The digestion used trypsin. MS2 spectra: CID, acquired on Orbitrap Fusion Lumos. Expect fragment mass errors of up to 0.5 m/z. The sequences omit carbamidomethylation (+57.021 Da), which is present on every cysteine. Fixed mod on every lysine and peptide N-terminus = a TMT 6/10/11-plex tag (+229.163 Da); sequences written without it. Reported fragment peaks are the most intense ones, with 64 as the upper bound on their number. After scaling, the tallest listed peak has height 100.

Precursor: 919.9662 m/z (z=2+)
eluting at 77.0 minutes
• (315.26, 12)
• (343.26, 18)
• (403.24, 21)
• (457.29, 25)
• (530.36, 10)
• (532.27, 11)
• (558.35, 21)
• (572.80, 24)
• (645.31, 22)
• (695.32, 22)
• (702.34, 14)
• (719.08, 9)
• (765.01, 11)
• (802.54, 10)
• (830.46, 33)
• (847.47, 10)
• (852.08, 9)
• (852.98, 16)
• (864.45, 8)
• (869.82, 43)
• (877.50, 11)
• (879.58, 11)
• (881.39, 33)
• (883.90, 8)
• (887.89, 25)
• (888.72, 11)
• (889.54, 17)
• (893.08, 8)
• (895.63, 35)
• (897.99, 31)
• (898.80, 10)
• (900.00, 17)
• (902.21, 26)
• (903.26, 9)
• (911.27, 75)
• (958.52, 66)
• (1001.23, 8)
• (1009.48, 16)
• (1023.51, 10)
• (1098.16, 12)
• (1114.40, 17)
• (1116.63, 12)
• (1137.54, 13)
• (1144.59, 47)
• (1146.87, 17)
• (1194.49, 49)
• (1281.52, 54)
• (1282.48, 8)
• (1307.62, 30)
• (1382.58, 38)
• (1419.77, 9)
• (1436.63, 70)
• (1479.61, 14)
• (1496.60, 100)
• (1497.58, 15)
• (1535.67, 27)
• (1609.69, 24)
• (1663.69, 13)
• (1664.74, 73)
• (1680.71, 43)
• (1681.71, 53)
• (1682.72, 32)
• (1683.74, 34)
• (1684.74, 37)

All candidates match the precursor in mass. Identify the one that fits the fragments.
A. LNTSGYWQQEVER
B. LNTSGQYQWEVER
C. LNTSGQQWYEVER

Answer: C (LNTSGQQWYEVER). b and y ion matches: 16 for A, 18 for B and 22 for C.

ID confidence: 0.99
Interpreted peaks: a1 (315.26); b1 (343.26); y3 (403.24); b2 (457.29); a3 (530.36); y4 (532.27); b3 (558.35); b4 (645.31); y5 (695.32); b5 (702.34); b6 (830.46); y6 (881.39); parent-18^2+ (911.27); b7 (958.52); y7 (1009.48); y8 (1137.54); b8 (1144.59); y9 (1194.49); y10 (1281.52); y10 isotope (1282.48); b9 (1307.62); y11 (1382.58); b10 (1436.63); y12-17 (1479.61); y12 (1496.60); y12 isotope (1497.58); b11 (1535.67); b12 (1664.74)